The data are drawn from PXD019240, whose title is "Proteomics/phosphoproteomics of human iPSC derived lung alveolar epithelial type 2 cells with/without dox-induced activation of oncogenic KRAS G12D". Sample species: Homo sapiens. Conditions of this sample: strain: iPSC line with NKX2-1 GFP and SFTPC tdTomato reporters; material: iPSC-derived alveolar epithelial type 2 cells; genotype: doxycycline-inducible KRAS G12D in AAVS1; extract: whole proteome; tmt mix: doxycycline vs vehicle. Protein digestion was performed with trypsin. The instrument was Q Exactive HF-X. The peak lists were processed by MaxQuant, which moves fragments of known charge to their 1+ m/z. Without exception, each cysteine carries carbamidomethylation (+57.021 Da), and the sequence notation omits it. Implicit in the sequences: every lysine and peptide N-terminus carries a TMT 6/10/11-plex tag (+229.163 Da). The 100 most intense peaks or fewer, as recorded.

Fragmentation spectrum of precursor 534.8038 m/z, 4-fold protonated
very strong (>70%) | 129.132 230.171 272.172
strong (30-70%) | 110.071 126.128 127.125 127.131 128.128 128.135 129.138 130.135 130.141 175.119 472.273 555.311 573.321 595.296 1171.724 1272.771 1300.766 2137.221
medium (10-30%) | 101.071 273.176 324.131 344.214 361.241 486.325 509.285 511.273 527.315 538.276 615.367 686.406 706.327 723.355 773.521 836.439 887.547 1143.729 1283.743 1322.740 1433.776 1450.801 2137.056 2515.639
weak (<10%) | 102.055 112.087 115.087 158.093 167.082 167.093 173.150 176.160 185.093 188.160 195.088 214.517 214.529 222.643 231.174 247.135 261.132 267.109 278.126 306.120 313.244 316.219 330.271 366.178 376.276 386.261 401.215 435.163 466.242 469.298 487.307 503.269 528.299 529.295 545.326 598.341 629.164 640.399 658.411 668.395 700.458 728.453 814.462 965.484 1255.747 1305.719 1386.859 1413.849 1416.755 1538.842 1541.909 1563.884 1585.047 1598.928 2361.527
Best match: NQTLQKEIQGHEPR [secure, 99%]
Modifications: only the fixed ones
Theoretical neutral mass: 2135.1853 Da
Precursor mass error: +0.4 ppm
Share of listed intensity explained: 83%
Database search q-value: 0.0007
From protein: Spectrin beta chain, non-erythrocytic 2 (SPTBN2, O15020)
Precursor neutral mass: 2135.186 Da
Fragment ions: y1 175.119, y2 272.172, y3 401.215, y4 538.276, y5 595.296, y6 723.355, y7 836.439, y8 965.484, y9 1322.740, y10 1450.801, y11 1563.884, y13+++ 598.341, b1 344.214, b2 472.273, b3 573.321, b4 686.406, b5 814.462, b6 1171.724, b7 1300.766, b8 1413.849, b9 1541.909, b10 1598.928, y1-NH3 158.093, y6-NH3 706.327, y9-NH3 1305.719, y10-NH3 1433.776, b3-H2O 555.311, b4-H2O 668.395, b7-NH3 1283.743, a1 316.219, a3 545.326, a4 658.411, a6 1143.729, a7 1272.771, internal-GH-CO 167.093, internal-GH 195.088, internal-HE 267.109, internal-GHE-H2O 306.120, internal-GHE 324.131, internal-KE-H2O 469.298, internal-QK 486.325, internal-KE 487.307, internal-QKE 615.367, internal-TLQK 700.458, internal-LQKE 728.453, imm Q 101.071, imm E 102.055, imm H 110.071, imm R-NH3 112.087, tag ion 230.171, tag reporter 126.128, tag reporter 127.125, tag reporter 127.131, tag reporter 128.128, tag reporter 128.135, tag reporter 129.132, tag reporter 129.138, tag reporter 130.135, tag reporter 130.141, tag ion isotope 231.174, y2 isotope 273.176